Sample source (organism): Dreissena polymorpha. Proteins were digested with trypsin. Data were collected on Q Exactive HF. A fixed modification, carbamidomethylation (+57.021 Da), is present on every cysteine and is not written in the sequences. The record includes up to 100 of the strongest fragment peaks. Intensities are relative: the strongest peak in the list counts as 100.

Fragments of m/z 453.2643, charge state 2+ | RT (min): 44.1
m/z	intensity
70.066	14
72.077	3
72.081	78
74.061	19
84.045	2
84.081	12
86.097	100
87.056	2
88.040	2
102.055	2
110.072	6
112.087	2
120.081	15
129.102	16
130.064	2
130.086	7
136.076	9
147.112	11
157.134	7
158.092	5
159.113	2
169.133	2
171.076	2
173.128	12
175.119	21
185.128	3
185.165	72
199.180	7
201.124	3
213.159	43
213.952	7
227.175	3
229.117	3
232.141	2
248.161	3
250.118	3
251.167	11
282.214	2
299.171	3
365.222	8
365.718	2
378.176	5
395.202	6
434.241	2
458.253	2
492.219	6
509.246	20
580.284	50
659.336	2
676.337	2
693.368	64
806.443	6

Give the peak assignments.
* 72.081 = imm(V)
* 86.097 = imm(L/I)
* 87.056 = imm(N)
* 112.087 = imm(R-NH3)
* 136.076 = imm(Y)
* 157.134 = int LA-CO
* 158.092 = y1-NH3
* 175.119 = y1
* 185.128 = int LA
* 185.165 = a2
* 199.180 = int LL-CO
* 213.159 = b2
* 227.175 = int LL
* 232.141 = y2
* 299.171 = int LAN
* 378.176 = y3-NH3
* 395.202 = y3
* 492.219 = y4-NH3
* 509.246 = y4
* 580.284 = y5
* 676.337 = y6-NH3
* 693.368 = y6

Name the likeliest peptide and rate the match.
VLLANYGR (0.99)

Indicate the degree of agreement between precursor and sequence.
Error in ppm: +1.1 (calculated m/z 453.2638).

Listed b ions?
b2.

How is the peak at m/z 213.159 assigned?
m/z 213.159 = b2; the first 2 residues (VL), charge 1+.

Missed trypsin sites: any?
There are none.